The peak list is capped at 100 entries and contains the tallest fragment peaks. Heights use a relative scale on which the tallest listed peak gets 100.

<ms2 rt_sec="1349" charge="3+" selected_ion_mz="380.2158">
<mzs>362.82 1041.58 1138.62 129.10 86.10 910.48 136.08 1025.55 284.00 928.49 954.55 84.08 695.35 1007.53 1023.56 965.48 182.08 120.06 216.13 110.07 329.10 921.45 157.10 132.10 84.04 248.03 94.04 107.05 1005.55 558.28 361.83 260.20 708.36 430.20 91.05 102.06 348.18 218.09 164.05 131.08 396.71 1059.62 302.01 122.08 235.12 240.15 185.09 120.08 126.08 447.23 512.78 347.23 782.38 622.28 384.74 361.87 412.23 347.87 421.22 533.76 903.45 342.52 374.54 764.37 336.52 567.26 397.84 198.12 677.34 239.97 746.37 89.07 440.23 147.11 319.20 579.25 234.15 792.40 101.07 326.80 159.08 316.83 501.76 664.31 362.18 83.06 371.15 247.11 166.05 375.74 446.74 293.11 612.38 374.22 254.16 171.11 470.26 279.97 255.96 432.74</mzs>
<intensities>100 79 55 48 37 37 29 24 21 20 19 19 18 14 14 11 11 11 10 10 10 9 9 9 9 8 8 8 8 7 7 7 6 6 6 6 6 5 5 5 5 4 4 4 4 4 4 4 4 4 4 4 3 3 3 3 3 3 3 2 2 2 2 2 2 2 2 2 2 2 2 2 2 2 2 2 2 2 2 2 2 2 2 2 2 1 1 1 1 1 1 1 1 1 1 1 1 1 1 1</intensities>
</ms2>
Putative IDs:
1. PSADRHKSKL: confident
Theoretical neutral mass: 1137.6255 Da; Precursor mass error: +0.1 ppm; Explained intensity: 29%; Bond coverage: 8 of 9; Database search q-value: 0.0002; From protein: Ubiquitin-like modifier-activating enzyme 1 (UBA1, P22314); Protein positions: 876-885; Taxon: Homo sapiens; Neutral mass: 1137.626 Da; Order not fixed by the main ion series: A3-D4
Identified fragments:
84.08: Imm-K-NH3
86.10: Imm-L/I
110.07: Imm-H
132.10: y1
157.10: a2
185.09: b2
260.20: y2
347.23: y3
371.15: b4
374.22: precursor-H2O+++
374.54: precursor-NH3+++
375.74: y6-H2O++
384.74: y6++
396.71: b7++
430.20: internal SADR
440.23: b8++
512.78: y9-NH3++
612.38: y5
664.31: b6
792.40: b7
954.55: y8
1007.53: b9
1023.56: y9-H2O
1041.58: y9

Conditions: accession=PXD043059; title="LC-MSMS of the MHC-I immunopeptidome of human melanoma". This sample is of Homo sapiens origin. Sample details: extract: MHC class I immunoprecipitated peptides. Sample preparation did not include digestion with a protease. Measured on orbitrap.